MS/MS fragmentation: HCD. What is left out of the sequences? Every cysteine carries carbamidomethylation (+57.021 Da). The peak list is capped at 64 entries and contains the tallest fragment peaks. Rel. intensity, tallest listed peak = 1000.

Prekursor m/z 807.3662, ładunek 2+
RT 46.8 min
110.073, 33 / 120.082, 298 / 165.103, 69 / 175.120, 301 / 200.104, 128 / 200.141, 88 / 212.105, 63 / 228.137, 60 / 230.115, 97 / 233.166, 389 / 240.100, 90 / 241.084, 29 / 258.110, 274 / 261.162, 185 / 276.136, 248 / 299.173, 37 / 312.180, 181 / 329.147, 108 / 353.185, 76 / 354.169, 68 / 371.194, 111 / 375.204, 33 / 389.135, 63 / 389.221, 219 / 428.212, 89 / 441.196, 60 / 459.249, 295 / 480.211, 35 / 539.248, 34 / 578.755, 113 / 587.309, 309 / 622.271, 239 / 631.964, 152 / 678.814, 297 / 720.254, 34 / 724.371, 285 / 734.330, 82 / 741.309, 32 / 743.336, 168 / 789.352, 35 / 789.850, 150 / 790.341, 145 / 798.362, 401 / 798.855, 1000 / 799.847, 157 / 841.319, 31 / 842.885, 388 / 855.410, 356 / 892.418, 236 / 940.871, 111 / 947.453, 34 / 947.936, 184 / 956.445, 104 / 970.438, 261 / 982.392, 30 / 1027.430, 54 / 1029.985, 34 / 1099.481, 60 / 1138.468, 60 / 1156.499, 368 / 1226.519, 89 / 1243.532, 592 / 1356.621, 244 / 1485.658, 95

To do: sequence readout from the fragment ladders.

In neutral form, the 2+ precursor at m/z 807.3662 has a mass of 1612.718 Da.

y series from the C-terminal end, starting value H2O + H+ (19.018):
y1 175.120: +156.102 = R
y2 312.180: +137.060 = H
y3 459.249: +147.069 = F
y4 587.309: +128.060 = Q
y5 724.371: +137.062 = H
y6 855.410: +131.039 = M
y7 970.438: +115.028 = D
y8 1099.481: +129.043 = E
y9 1156.499: +57.018 = G
y10 1243.532: +87.033 = S
y11 1356.621: +113.089 = L/I
y12 1485.658: +129.037 = E
From the final y ion to the full peptide (MH+): 128.07 = Q

From the N-terminus, the b series, with one proton (1.007) as its origin:
b2 258.110: +257.103 = possibly A + W, or C(+57.02) + P, or E + Q (order not shown)
b3 371.194: +113.084 = L/I
b 1027.430: +656.236 = a gap of unknown composition

The matched peptide reads QELSGEDMHQFHR and has a calculated mass of 1612.705 Da. The steps do not tell L from I, so the letters chosen there are not shown by the ladders.

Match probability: 99%
Fragment assignments: immonium H 110.073; immonium F 120.082; y1 175.120; a2 230.115; b2-18 240.100; b2-17 241.084; b2 258.110; int. QF 276.136; y2 312.180; b3-18 353.185; b3-17 354.169; b3 371.194; int. SGED 389.135; y6^2+ 428.212; b4-17 441.196; y3 459.249; y9^2+ 578.755; y4 587.309; y10^2+ 622.271; y11^2+ 678.814; y5 724.371; y12-18^2+ 734.330; b7-18 741.309; y12^2+ 743.336; precursor-18^2+ 798.362; precursor-17^2+ 798.855; y6 855.410; y7 970.438; b9 1027.430; y8 1099.481; y9 1156.499; y10-17 1226.519; y10 1243.532; y11 1356.621; y12 1485.658